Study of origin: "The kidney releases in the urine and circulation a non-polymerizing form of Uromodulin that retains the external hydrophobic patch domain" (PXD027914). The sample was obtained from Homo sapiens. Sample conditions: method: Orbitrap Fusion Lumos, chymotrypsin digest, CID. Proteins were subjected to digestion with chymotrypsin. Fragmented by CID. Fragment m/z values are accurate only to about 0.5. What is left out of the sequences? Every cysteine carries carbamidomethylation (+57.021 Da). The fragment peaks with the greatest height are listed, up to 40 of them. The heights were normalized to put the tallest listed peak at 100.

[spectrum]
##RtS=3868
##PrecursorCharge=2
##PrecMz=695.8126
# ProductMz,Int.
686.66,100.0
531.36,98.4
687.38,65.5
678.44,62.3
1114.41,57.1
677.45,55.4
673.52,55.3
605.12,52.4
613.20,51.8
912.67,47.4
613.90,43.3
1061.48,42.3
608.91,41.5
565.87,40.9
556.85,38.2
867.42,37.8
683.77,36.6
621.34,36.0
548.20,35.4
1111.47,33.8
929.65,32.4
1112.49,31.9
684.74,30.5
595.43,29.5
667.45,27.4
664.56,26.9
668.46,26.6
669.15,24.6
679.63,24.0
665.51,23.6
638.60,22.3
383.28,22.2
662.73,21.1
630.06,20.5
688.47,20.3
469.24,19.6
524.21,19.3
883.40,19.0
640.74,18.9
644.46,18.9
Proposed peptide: IYGEKFEDENF (confidence 75%)
Assignments: {"686.66": "prec-H2O++", "1114.41": "y9", "867.42": "b7", "1111.47": "b9", "524.21": "y4"}